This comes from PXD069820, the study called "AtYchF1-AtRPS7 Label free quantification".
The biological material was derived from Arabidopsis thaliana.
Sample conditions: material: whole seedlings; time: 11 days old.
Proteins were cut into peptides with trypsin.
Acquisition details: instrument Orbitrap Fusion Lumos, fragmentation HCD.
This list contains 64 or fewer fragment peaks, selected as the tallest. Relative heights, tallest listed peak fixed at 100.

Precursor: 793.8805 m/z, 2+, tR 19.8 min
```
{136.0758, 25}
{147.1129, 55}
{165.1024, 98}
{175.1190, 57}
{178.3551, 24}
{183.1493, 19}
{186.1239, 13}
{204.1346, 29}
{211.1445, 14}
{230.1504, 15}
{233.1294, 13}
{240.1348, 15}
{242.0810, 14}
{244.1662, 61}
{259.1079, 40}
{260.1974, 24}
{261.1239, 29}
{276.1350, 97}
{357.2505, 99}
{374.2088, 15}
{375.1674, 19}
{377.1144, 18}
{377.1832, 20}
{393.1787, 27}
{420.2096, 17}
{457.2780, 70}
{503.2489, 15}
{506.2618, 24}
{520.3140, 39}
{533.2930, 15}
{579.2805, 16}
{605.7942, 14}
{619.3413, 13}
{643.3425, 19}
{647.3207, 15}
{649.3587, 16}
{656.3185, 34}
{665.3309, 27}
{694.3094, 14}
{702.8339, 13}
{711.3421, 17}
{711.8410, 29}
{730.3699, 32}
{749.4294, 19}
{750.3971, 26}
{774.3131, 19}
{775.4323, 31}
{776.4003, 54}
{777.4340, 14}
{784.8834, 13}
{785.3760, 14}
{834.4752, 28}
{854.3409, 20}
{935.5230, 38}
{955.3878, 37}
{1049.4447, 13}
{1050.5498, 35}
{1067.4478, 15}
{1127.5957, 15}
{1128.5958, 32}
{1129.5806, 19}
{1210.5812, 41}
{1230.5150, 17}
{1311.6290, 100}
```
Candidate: FQTC[Carbamidomethyl]DTGKEYPLK, 0.99
Modifications: carbamidomethylation on C4 | Formula: C70H107N17O23S | Calculated mass: 1585.7446 Da | Precursor error: +1.1 ppm | Backbone bonds with an ion: 10 of 12 | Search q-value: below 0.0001 | Residues whose order the peaks leave open: F1-Q2, G7-K8
Fragment assignments:
```
{136.0758, 25} = imm. Y
{147.1129, 55} = y1+
{165.1024, 98} = ?
{175.1190, 57} = ?
{178.3551, 24} = ?
{183.1493, 19} = int(PL-CO)
{186.1239, 13} = int(GK)
{204.1346, 29} = ?
{211.1445, 14} = int(PL)
{230.1504, 15} = ?
{233.1294, 13} = int(YP-CO)
{240.1348, 15} = ?
{242.0810, 14} = ?
{244.1662, 61} = ?
{259.1079, 40} = b2-NH3+
{260.1974, 24} = y2+
{261.1239, 29} = int(YP)
{276.1350, 97} = b2+
{357.2505, 99} = y3+
{374.2088, 15} = int(YPL)
{375.1674, 19} = ?
{377.1144, 18} = int(TC[Carbamidomethyl]D)
{377.1832, 20} = b3+
{393.1787, 27} = ?
{420.2096, 17} = ?
{457.2780, 70} = ?
{503.2489, 15} = int(EYPL)
{506.2618, 24} = ?
{520.3140, 39} = y4+
{533.2930, 15} = ?
{579.2805, 16} = ?
{605.7942, 14} = y10++
{619.3413, 13} = ?
{643.3425, 19} = ?
{647.3207, 15} = ?
{649.3587, 16} = y5+
{656.3185, 34} = y11++
{665.3309, 27} = ?
{694.3094, 14} = ?
{702.8339, 13} = ?
{711.3421, 17} = y12-H2O++
{711.8410, 29} = y12-NH3++
{730.3699, 32} = ?
{749.4294, 19} = ?
{750.3971, 26} = ?
{774.3131, 19} = ?
{775.4323, 31} = ?
{776.4003, 54} = ?
{777.4340, 14} = ?
{784.8834, 13} = precursor-H2O++
{785.3760, 14} = precursor-NH3++
{834.4752, 28} = y7+
{854.3409, 20} = ?
{935.5230, 38} = y8+
{955.3878, 37} = ?
{1049.4447, 13} = b9-H2O+
{1050.5498, 35} = y9+
{1067.4478, 15} = b9+
{1127.5957, 15} = ?
{1128.5958, 32} = ?
{1129.5806, 19} = ?
{1210.5812, 41} = y10+
{1230.5150, 17} = b10+
{1311.6290, 100} = y11+
```